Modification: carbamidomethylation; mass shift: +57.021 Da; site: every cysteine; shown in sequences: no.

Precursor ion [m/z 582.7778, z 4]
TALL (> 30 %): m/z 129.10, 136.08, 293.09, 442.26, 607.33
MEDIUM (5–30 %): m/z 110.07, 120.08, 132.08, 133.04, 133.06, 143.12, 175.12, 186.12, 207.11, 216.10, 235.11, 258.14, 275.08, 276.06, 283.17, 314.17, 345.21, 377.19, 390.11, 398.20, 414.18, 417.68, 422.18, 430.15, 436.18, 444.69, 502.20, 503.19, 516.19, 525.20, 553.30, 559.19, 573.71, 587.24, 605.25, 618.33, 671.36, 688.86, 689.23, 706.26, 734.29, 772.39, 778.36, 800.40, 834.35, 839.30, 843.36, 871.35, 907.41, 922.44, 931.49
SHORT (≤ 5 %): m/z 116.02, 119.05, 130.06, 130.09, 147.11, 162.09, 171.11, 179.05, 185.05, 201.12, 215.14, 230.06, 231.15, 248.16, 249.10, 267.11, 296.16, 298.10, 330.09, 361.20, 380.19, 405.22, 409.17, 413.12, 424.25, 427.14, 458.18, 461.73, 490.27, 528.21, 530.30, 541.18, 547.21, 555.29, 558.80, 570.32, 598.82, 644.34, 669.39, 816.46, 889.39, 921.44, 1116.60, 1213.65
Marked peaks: 120.08 immonium F | 129.10 y(1)-H2O | 130.09 y(1)-NH3 | 133.04 immonium C(cam) | 136.08 immonium Y | 147.11 y(1) | 207.11 a(2) | 235.11 b(2) | 248.16 y(2) | 283.17 internal-PGK | 296.16 internal-PPT | 345.21 y(3) | 390.11 internal-NCD | 398.20 internal-PGKD | 405.22 y(11) 3+ | 424.25 y(4)-H2O | 442.26 y(4) | 503.19 internal-NCDI | 530.30 y(9) 2+ | 547.21 b(5)-NH3 | 553.30 y(5)-NH3 | 558.80 y(10) 2+ | 570.32 y(5) | 607.33 y(11) 2+ | 644.34 internal-PGKDFV | 669.39 y(6) | 688.86 y(12) 2+ | 706.26 b(6)-H2O | 816.46 y(7) | 839.30 b(7) | 931.49 y(8) | 1116.60 y(10) | 1213.65 y(11)
Sequence: SFSQNCDIYPGKDFVQPPTK
Estimated probability: 0.99
Mods: only the fixed ones
Chemical formula: C104H154N26O33S
Mass error: -3.1 ppm
Matched intensity: 51%
Cleavages seen: 14 of 19
Precursor neutral mass: 2327.082 Da

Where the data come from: organism=Homo sapiens. Sample conditions: material: urine; clinical group: healthy; extract: protein fraction (ultrafiltration retentate, digested); fraction: fraction 6; method: LC-MS/MS, Q Exactive. The fragmentation method was HCD.